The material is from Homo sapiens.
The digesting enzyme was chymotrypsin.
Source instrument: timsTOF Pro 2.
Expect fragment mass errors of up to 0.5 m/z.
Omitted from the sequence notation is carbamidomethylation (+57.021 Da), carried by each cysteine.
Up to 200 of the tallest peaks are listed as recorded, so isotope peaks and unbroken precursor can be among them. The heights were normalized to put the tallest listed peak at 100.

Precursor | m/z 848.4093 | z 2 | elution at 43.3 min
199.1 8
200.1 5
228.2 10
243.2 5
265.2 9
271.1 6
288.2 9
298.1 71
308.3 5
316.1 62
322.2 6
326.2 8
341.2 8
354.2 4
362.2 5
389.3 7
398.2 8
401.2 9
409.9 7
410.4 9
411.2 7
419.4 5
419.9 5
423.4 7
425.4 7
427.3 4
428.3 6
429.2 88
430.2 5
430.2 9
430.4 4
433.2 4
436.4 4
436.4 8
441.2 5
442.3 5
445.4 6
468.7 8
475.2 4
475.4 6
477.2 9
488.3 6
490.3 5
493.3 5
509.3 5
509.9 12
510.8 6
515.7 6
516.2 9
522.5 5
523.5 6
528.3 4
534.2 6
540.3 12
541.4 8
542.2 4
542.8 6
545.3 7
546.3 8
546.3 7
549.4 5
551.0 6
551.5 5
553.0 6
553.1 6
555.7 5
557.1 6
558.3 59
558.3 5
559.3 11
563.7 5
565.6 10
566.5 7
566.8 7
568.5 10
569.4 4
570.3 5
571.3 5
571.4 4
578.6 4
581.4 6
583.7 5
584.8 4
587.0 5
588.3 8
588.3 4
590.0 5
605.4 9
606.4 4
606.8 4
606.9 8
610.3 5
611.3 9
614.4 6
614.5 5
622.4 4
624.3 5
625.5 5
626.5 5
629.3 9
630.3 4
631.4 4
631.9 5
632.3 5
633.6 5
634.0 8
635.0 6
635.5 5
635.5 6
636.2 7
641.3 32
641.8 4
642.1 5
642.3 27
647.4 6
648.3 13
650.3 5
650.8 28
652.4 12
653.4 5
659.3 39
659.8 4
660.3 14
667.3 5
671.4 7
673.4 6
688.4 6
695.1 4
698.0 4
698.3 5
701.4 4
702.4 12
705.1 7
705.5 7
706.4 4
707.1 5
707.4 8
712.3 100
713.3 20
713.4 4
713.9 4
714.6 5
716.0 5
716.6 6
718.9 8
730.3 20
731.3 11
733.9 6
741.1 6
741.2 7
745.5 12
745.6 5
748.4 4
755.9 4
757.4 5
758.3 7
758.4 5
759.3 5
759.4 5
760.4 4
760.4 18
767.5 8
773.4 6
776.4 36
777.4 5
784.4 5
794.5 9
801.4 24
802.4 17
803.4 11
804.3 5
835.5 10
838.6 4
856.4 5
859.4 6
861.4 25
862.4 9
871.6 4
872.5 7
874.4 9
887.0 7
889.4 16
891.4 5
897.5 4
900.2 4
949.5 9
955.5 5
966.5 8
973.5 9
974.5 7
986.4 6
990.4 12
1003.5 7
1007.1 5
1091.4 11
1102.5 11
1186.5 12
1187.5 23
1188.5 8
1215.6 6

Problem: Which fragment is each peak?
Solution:
y2+	265.2
y5+	605.4
y7+	835.5
y8+	966.5
b3+	316.1
b4+	429.2
b5+	558.3
b6+	659.3
b7+	730.3
b8+	861.4
b9+	990.4
b10+	1091.4
y8-NH3+	949.5
b3-H2O+	298.1
b5-H2O+	540.3
b6-H2O+	641.3
b7-H2O+	712.3
b11-H2O+	1186.5
a3+	288.2
a4+	401.2
a6+	631.4
a7+	702.4
b4+ isotope	430.2
y5+ isotope	606.4
b7-H2O+ isotope	713.3
b7+ isotope	731.3
b8+ isotope	862.4

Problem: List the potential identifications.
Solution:
1. [+42.0106]-GSELETAMETLINVF (confidence 99%)

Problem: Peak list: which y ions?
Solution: y2, y5, y7 and y8.

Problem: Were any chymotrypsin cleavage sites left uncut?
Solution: No cut occurred after L4 and L11, so the count is 2.

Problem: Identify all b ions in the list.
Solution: b3, b4, b5, b6, b7, b8, b9 and b10.

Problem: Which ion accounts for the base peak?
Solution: m/z 712.3 is b7-H2O+: the first 7 residues (GSELETA), charge 1+ after loss of water.